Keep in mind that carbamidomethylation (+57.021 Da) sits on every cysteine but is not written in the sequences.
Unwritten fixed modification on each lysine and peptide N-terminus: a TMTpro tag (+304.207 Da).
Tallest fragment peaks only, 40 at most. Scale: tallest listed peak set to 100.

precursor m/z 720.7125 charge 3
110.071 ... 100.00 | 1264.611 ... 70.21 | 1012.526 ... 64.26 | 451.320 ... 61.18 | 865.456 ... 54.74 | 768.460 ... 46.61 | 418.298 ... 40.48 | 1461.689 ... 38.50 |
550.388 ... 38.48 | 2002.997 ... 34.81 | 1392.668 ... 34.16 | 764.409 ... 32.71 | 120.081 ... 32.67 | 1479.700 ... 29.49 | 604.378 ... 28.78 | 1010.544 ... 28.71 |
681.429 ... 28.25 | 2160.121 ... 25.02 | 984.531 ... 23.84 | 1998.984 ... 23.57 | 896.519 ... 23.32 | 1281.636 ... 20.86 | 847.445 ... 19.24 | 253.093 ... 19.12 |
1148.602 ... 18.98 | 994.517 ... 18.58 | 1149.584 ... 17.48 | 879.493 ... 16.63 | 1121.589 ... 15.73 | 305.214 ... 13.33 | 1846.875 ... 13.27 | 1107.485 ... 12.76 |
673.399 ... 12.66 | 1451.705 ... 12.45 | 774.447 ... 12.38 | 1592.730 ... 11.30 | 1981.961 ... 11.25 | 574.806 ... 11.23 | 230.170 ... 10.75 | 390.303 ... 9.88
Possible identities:
* LWCTFHDQSMVK, probability 99%
Modified residues: only the fixed ones | Chemical formula: C85[13C]14H152N20[15N]4O25S2 | Precursor mass error: +0.2 ppm | Measured neutral mass: 2159.116 Da | Stretches of unproven order: none
Annotation: 110.071 immonium H, 120.081 immonium F, 253.093 int. HD, 305.214 whole tag, 390.303 a1, 418.298 b1, 451.320 y1, 550.388 y2, 574.806 y7^2+, 604.378 b2, 681.429 y3, 764.409 b3, 768.460 y4, 847.445 b4-H2O, 865.456 b4, 879.493 y5-NH3, 896.519 y5, 984.531 a5, 994.517 b5-H2O, 1012.526 b5, 1121.589 a6, 1148.602 y7, 1149.584 b6, 1264.611 b7, 1392.668 b8, 1451.705 a9, 1461.689 b9-H2O, 1479.700 b9, 1592.730 b10-H2O, 2160.121 p

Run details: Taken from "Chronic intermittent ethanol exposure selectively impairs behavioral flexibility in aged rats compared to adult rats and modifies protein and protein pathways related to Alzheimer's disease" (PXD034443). This one is from Rattus norvegicus. Experimental condition: material: hippocampus; time: aged (70 weeks old at start); tmt mix: ethanol gavage and water gavage rats; fraction: 16. Proteolysis was carried out with trypsin. MS/MS acquired on Q Exactive HF.